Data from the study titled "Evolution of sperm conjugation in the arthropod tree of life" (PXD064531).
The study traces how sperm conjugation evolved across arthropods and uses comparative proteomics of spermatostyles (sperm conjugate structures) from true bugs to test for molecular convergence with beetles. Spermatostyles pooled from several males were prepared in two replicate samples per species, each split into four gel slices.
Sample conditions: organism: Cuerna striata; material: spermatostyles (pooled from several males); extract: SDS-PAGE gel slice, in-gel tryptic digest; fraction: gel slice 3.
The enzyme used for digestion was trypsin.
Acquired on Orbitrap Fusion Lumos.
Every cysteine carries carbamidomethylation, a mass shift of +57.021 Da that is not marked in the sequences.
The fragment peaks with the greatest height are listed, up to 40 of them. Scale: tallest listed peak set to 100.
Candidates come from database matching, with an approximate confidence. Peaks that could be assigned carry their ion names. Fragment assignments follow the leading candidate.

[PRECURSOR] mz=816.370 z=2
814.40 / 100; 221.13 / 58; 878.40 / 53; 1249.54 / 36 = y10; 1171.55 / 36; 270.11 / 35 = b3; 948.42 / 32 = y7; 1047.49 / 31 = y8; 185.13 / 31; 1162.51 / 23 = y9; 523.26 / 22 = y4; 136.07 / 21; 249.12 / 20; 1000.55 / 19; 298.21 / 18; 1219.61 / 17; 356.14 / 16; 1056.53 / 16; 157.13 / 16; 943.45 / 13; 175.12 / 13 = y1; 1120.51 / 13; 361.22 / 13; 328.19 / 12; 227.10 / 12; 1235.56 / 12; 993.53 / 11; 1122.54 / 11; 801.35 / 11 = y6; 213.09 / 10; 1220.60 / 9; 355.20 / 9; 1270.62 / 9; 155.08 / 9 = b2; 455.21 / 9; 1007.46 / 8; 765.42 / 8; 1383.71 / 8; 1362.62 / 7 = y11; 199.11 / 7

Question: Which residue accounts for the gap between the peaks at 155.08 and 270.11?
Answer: Spacing 115.03 -> aspartate (D), residue mass 115.03.

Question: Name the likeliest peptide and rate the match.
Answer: GPDLSDVFYDYQGR
Estimated probability: 99%

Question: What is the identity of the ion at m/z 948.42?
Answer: Peak at m/z 948.42, assigned y7: the last 7 residues (FYDYQGR), charge 1+.

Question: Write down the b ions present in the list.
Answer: b2 and b3.